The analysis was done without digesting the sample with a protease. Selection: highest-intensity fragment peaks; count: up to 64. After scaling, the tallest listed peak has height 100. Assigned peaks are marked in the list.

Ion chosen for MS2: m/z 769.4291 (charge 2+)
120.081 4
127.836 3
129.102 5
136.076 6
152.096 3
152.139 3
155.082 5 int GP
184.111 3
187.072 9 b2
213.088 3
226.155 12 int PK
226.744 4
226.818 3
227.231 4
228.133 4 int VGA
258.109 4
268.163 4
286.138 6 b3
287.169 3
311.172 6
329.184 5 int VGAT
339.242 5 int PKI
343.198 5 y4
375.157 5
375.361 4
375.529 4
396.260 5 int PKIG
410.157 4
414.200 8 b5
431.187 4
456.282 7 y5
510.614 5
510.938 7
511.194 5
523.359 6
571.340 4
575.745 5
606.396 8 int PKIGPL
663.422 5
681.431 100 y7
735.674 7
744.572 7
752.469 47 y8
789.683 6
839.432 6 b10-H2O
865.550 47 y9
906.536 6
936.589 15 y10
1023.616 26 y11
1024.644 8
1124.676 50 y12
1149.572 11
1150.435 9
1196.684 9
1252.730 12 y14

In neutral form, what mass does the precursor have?
In daltons, 1536.844, from (m/z − 1.00728) × 2.

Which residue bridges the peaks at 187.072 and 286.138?
The step is 99.066; valine (V) has residue mass 99.068 and matches it.

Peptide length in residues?
Number of residues: 17.

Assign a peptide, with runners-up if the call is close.
GEVGATSALAPKIGPLG
Confidence: confident, 99%

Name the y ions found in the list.
y4, y5, y7, y8, y9, y10, y11, y12 and y14.